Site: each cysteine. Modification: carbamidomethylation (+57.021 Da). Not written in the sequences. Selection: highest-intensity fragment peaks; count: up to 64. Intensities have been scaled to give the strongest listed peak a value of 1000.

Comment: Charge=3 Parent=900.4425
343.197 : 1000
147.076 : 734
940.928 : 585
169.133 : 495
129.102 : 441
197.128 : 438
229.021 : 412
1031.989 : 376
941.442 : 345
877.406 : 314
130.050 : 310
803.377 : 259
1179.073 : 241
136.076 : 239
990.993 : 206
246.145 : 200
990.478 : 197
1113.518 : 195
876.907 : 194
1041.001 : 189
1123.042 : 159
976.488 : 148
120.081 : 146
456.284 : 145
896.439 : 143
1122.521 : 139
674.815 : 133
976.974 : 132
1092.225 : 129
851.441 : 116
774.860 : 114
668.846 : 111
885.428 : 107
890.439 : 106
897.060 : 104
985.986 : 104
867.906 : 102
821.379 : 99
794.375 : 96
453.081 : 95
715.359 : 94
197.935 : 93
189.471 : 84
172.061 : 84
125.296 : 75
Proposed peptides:
1. KCVLDSCRSLEAEGFQVTYLPVQ [0.99]
Modifications: only the fixed ones
Formula: C117H187N31O38S2
Calculated monoisotopic mass: 2698.3095 Da
Error: -1.4 ppm
Explained intensity: 67%
Cleavages seen: 11 of 22
Protein match: Cysteine desulfurase (NFS1, Q9Y697)
Residues: 157-179
Organism: Homo sapiens
Observed mass: 2698.306 Da
Order not fixed by the main ion series: K1-E11, A12-E13
Annotation:
| m/z | ion |
|---|---|
| 147.08 | y1+ |
| 246.15 | y2+ |
| 343.20 | y3+ |
| 456.28 | y4+ |
| 674.82 | b11++ |
| 774.86 | b13++ |
| 803.38 | b14++ |
| 876.91 | b15++ |
| 940.93 | b16++ |
| 990.48 | b17++ |
| 1041.00 | b18++ |
| 1122.52 | b19++ |
| 1179.07 | b20++ |
| 130.05 | y1-NH3+ |
| 794.38 | b14-H2O++ |
| 867.91 | b15-H2O++ |
| 1031.99 | b18-H2O++ |
| 1113.52 | b19-H2O++ |
| 169.13 | int(PV-CO) |
| 197.13 | int(PV) |
| 120.08 | imm F |
| 136.08 | imm Y |
| 877.41 | b15++ iso1 |

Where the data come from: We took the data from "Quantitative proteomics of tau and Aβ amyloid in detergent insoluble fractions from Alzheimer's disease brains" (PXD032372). Sampled organism(s): Homo sapiens. Conditions of this sample: material: frontal cortex; clinical group: Alzheimer's disease. The protein sample was treated with Lys-N for digestion. Instrument = Orbitrap Eclipse; fragmentation = HCD.